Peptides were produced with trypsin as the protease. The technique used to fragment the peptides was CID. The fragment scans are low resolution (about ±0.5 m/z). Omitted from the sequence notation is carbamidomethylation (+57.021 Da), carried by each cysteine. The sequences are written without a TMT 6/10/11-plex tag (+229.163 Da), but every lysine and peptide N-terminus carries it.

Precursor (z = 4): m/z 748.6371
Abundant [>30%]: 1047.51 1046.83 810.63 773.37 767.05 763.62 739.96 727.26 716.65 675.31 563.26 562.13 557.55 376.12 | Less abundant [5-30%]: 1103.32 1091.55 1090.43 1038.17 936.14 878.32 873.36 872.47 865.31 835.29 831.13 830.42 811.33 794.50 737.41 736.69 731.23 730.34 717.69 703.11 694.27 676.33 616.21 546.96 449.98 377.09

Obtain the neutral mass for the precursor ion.
Using (m/z − 1.00728) × 4, the mass is 2990.519 Da.

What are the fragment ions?
376.12 [y1]; 377.09 [y1 isotope]; 557.55 [y12+++]; 562.13 [y2]; 563.26 [y2 isotope]; 675.31 [y3]; 676.33 [y3 isotope]; 730.34 [b11++]; 763.62 [y18+++]; 767.05 [y11++]; 773.37 [b5-H2O or b19+++]; 794.50 [b12++]; 810.63 [b20+++]; 835.29 [y12++]; 865.31 [b14++]; 878.32 [b6]; 1046.83 [b17++]; 1090.43 [b18++ or b8-H2O]

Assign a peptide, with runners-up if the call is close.
* VFVESSETVDHQAAFTDSHLWK, probability 0.99

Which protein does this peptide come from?
Ubiquitin carboxyl-terminal hydrolase 47 (Usp47, Q8BY87, Mus musculus), residues 792 to 813.

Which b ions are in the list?
b6, b11, b12, b14, b17 and b20.

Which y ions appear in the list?
y1, y2, y3, y11, y12 and y18.

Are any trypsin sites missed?
There are none.